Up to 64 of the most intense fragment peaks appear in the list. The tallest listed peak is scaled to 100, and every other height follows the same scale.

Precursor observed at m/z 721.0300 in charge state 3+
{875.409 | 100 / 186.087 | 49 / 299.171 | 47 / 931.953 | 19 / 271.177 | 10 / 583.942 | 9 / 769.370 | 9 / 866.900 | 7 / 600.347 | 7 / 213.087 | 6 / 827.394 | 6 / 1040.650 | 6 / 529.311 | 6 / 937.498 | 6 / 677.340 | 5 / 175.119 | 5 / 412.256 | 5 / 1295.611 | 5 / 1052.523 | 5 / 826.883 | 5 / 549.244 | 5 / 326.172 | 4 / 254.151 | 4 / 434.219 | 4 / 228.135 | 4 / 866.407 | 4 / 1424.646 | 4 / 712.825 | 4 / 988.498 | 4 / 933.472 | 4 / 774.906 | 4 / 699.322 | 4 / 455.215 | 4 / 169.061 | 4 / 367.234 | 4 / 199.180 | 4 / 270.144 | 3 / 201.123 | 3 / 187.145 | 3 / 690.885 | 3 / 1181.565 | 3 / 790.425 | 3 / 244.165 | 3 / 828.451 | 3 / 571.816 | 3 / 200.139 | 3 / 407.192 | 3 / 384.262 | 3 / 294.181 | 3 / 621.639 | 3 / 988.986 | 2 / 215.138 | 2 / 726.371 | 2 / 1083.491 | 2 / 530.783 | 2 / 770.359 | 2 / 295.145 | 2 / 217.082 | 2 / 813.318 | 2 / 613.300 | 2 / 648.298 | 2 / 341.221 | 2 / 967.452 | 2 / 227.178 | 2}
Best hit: ANILPDIENEDFIKDC(+57.02)VR
Confidence in the match: secure
Elemental formula: C93H149N25O32S
Theoretical neutral mass: 2160.0521 Da
Error: +7.4 ppm
Explained intensity: 76%
Protein: Glioma pathogenesis-related protein 1 (GLIPR1, P48060)
Species: Homo sapiens
Identified fragments:
169.061,b2-NH3
175.119,y1
186.087,b2
199.180,internal-IL-CO
200.139,internal-NI-CO
213.087,internal-PD
227.178,internal-IL
228.135,internal-NI
271.177,a3
299.171,b3
326.172,internal-LPD
341.221,internal-NIL
384.262,a4
412.256,b4
434.219,y3
455.215,internal-PDIE
549.244,y4
621.639,y15+++
677.340,y5
712.825,y11++
769.370,y12++
790.425,y6
826.883,y13++
866.407,y14-H2O++
866.900,y14-NH3++
875.409,y14++
931.953,y15++
937.498,y7
988.498,y16++
1052.523,y8
1181.565,y9
1295.611,y10
1424.646,y11

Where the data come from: The material is from Homo sapiens. Recorded for this sample: material: glioblastoma cell line cells. Fragment ions were generated by HCD.